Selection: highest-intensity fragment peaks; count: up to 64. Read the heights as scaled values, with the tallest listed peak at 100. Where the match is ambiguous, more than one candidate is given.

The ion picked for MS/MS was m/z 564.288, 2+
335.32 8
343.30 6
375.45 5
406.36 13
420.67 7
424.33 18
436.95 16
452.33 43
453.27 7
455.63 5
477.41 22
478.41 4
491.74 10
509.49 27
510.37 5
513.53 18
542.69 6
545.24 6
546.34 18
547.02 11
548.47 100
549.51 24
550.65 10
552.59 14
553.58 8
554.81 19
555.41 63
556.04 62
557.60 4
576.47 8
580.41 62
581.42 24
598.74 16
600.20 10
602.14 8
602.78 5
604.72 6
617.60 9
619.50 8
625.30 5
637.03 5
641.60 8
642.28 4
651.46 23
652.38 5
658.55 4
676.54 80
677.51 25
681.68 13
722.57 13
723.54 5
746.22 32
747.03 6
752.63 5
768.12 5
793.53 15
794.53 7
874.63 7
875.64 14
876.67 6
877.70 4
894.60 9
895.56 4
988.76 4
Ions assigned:
335.32 y3
406.36 y4
477.41 y5
548.47 y6
619.50 y7
676.54 y8
436.95 y10++
452.33 b5
580.41 b7
651.46 b8
722.57 b9
793.53 b10
894.60 b11
658.55 y8-H2O
424.33 a5
555.41 prec-H2O++
453.27 b5 13C
478.41 y5 13C
549.51 y6 13C
581.42 b7 13C
652.38 b8 13C
677.51 y8 13C
723.54 b9 13C
794.53 b10 13C
895.56 b11 13C
Peptide: (pyro)-QGSPVGAAAATSK (0.99)
Mods: cyclisation to pyroglutamate on the N-terminus
Elemental formula: C47H78N14O18
Matched intensity: 59%
Cleavages seen: 8 of 12
Residues the ladder does not order: Q1-S3, P4-V5, S12-K13

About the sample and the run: Sampled organism(s): Selaginella moellendorffii. The sample: run type: fraction series; material: green tissue; extract: native protein extract, size exclusion chromatography; fraction: SEC fraction 23. The proteins were cleaved with trypsin. Which instrument? Orbitrap Fusion Lumos. Fragment masses are of low resolution, good to about 0.5 m/z.